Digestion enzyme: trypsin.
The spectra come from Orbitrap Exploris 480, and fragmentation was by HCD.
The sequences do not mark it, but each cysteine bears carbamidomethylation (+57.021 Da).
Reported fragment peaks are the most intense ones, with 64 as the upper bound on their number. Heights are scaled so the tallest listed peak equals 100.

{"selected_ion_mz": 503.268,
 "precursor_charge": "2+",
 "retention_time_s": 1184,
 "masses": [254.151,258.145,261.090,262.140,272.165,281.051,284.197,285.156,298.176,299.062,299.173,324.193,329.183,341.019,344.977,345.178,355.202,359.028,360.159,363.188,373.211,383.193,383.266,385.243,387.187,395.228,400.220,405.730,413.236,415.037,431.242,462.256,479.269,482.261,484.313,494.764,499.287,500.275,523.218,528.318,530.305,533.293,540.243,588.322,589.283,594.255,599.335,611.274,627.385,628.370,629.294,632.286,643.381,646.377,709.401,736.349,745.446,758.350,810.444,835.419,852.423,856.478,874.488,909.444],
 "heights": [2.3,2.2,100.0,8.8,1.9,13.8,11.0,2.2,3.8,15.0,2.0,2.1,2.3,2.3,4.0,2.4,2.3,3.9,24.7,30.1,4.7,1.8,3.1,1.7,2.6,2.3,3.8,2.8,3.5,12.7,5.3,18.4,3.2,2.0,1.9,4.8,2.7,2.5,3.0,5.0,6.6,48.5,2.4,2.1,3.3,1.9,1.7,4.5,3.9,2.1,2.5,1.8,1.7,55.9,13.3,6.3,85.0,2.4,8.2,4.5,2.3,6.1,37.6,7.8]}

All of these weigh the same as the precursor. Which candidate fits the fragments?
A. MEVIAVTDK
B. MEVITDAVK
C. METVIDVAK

A

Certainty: secure, 99%
Annotated peaks: 258.145 y5-H2O++, 261.090 b2, 262.140 y2, 284.197 internal VIA, 345.178 y3-H2O, 360.159 b3, 363.188 y3, 383.266 internal VIAV, 385.243 internal IAVT, 387.187 internal AVTD, 462.256 y4, 533.293 y5, 628.370 y6-H2O, 646.377 y6, 745.446 y7, 856.478 y8-H2O, 874.488 y8